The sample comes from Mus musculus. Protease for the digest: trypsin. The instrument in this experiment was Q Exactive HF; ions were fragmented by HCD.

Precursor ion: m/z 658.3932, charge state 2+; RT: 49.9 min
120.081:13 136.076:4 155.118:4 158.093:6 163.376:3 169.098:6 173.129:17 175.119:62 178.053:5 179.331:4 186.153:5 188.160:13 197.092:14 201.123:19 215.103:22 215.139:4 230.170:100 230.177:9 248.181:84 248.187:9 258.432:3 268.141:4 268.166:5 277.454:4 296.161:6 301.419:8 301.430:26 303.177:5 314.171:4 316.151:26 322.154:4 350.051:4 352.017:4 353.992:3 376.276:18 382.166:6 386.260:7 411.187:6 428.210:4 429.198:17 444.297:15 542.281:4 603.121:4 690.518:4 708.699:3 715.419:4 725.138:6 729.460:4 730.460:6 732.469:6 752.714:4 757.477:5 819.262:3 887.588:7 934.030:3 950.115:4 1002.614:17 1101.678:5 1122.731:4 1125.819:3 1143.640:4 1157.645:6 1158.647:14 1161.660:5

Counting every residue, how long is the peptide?
Residues: 9.

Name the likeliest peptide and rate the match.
{"[+42.0106]-ATVDLEK[+229.1629]LR": "secure, 99%"}

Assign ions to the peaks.
175.119 → y1+
887.588 → y5+
444.297 → y5++
1002.614 → y6+
1101.678 → y7+
215.103 → b2+
314.171 → b3+
429.198 → b4+
542.281 → b5+
158.093 → y1-NH3+
757.477 → y4-NH3+
197.092 → b2-H2O+
296.161 → b3-H2O+
411.187 → b4-H2O+
316.151 → internal-TVD
715.419 → internal-DLEK[+229.1629]
230.170 → tag ion

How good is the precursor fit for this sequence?
The theoretical value, m/z 658.3928, yields a relative error of +0.6 ppm.

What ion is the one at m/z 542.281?
The identity of the m/z 542.281 peak is b5+: the first 5 residues (ATVDL), charge 1+.

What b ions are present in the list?
b2, b3, b4 and b5.

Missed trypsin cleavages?
Cleavage did not occur after K7; the total is 1.